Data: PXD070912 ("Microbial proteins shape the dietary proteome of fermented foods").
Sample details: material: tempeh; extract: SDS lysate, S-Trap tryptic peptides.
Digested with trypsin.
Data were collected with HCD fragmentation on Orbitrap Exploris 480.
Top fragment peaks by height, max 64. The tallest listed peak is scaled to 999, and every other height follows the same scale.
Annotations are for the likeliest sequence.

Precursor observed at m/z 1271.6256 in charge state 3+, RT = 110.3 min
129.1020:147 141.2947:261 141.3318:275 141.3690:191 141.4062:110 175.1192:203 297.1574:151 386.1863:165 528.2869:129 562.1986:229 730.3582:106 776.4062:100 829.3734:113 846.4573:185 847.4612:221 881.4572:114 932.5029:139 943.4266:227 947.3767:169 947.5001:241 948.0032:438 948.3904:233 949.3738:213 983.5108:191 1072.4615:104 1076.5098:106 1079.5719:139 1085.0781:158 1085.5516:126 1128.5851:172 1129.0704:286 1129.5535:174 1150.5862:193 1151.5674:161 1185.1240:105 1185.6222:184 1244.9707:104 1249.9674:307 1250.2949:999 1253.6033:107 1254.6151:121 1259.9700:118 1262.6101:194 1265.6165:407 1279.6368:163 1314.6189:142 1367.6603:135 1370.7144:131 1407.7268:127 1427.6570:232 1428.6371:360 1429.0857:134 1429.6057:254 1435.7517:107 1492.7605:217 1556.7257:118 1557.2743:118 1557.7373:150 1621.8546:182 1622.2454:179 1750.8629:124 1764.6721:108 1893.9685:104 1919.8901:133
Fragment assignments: p-CH4SO+++ (1250.29) | y16++ iso1 (948.00) | p-H2O+++ (1265.62) | y16++ (947.50) | b8 (943.43) | y27++ (1492.76) | y1 (175.12) | y11-NH3 (1262.61) | y10 (1150.59) | y21++ iso1 (1185.62) | y20++ (1128.59) | y11 (1279.64) | y19++ (1085.08) | b3-NH3 (297.16) | b14 (1557.74) | y9 (1079.57) | y8 (932.50) | b25++ (1367.66) | b18 (1919.89) | y12 (1407.73) | y28++ (1557.27) | b7 (829.37) | y26++ (1435.75) | y21++ (1185.12) | b9 (1072.46) | y16 (1893.97) | y6 (776.41)
Proposed peptides: {"GKQQEEENEGSN(+0.98)ILSGFAPEFLKEAFGVNM(+15.99)QIVR": "long shot", "GKQQEEENEGSNILSGFAPEFLKEAFGVNM(+15.99)QIVR via the M+1 peak": "long shot"}
Measured neutral mass: 3811.855 Da